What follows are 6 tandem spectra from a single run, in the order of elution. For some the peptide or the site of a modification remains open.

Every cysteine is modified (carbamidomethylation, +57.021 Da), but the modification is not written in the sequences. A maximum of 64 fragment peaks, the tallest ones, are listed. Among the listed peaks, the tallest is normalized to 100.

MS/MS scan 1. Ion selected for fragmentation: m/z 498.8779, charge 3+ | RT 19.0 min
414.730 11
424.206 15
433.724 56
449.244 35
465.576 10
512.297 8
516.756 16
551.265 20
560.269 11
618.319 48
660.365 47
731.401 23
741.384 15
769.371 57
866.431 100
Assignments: 433.724 is y7^2; 512.297 is y4; 516.756 is y9-H3PO4^2; 560.269 is y10-H3PO4^2; 769.371 is y6; 866.431 is y7
Peptide call: NYSS[+79.9663]PPPCHLSR
Conf.: probable
Share of listed intensity explained: 52%; Bonds covered: 3 of 11

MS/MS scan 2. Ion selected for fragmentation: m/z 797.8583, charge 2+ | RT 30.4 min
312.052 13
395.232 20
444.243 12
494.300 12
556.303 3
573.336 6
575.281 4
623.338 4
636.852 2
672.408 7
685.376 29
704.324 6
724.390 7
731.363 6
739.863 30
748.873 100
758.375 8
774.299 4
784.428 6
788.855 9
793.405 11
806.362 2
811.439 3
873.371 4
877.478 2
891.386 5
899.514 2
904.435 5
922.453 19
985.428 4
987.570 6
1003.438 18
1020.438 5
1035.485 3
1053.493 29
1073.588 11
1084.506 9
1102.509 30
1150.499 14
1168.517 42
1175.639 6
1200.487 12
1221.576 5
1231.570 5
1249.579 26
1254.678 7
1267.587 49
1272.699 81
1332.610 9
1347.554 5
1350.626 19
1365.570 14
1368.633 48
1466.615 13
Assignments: 395.232 is y3; 444.243 is b4; 494.300 is y4; 575.281 is b5; 623.338 is y5; 704.324 is b6; 724.390 is y6; 748.873 is parent-H3PO4^2; 788.855 is parent-H2O^2; 793.405 is y7-H3PO4; 873.371 is y7-H2O; 891.386 is y7; 922.453 is y8-H3PO4; 1003.438 is b9-H3PO4; 1020.438 is y8; 1053.493 is y9-H3PO4; 1102.509 is b10-H3PO4; 1168.517 is y10-H3PO4; 1200.487 is b10; 1249.579 is b11-H3PO4; 1267.587 is y11-H3PO4; 1347.554 is b11; 1350.626 is b12-H3PO4; 1365.570 is y11; 1368.633 is y12-H3PO4; 1466.615 is y12
Peptide call: KTVDMES[+79.9663]TEVFTK
Conf.: secure
Share of listed intensity explained: 64%; Bonds covered: 10 of 12

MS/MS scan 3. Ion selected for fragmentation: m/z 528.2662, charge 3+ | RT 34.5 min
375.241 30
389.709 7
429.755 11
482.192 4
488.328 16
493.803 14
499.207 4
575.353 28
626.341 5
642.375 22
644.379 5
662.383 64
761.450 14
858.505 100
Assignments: 375.241 is y3; 429.755 is y8^2; 493.803 is y9^2; 499.207 is b5-H3PO4; 575.353 is y5; 642.375 is y12-H3PO4^2; 644.379 is y6-H2O; 662.383 is y6; 761.450 is y7; 858.505 is y8
Peptide call: SNS[+79.9663]VEKPVSSILSR
Conf.: favoured
Not ruled out: S[+79.9663]NSVEKPVSSILSR - outside chance
The site of the modification is ambiguous.

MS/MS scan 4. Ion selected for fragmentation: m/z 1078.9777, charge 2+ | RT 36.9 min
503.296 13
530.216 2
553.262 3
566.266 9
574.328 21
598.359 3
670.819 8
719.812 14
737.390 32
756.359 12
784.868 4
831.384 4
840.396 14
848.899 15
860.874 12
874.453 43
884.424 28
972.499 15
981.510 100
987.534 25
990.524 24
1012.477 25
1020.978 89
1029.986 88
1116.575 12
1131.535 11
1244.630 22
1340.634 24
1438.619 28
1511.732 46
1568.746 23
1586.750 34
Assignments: 503.296 is y4; 574.328 is y5; 737.390 is y6; 874.453 is y7; 987.534 is y8; 1029.986 is parent-H3PO4^2; 1116.575 is y9; 1244.630 is y10; 1586.750 is y14-H3PO4
Peptide call: SWAQGSS[+79.9663]EQELHYASLQR
Conf.: uncertain
Not ruled out: SWAQGS[+79.9663]SEQELHYASLQR - outside chance; S[+79.9663]WAQGSSEQELHYASLQR - outside chance
The site of the modification is ambiguous.

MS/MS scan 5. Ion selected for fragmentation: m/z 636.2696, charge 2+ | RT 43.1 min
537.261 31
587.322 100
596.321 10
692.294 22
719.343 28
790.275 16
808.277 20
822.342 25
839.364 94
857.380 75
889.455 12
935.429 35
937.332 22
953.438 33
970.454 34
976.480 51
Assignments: 692.294 is b6-H3PO4; 790.275 is b6; 839.364 is b7-H3PO4; 889.455 is y7; 937.332 is b7; 976.480 is y8
Peptide call: S[+79.9663]QSLLT[+79.9663]FSTK
Conf.: uncertain
Not ruled out: S[+79.9663]QSLLTFS[+79.9663]TK - outside chance; S[+79.9663]QSLLTFST[+79.9663]K - outside chance
The site of the modification is ambiguous.

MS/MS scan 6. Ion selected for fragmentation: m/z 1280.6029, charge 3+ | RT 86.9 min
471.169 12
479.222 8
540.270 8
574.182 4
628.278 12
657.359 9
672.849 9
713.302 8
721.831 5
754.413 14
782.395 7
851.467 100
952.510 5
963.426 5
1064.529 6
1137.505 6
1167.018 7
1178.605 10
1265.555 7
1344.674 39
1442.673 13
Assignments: 657.359 is y7; 672.849 is y14-H3PO4^2; 713.302 is int PDEEIE; 721.831 is y14^2; 754.413 is y8; 782.395 is b7-H2O; 851.467 is y9; 952.510 is y10; 963.426 is y18-NH3^2; 1064.529 is y11-NH3; 1178.605 is y12; 1344.674 is y14-H3PO4; 1442.673 is y14
Peptide call: EIDLESIFSLNPDLVPDEEIEPS[+79.9663]PETPPPPASSAK
Conf.: uncertain

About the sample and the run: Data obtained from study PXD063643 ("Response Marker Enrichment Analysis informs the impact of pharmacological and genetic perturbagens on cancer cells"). Species of origin: Homo sapiens. Conditions of this sample: strain: P31/FUJ; material: acute myeloid leukaemia cell line cells; health: acute myeloid leukaemia; treatment: cytarabine; dose: 2 µM; time: 2 h; extract: phosphopeptide enrichment (TiO2). The enzyme used for digestion was trypsin. These spectra were measured on Q Exactive.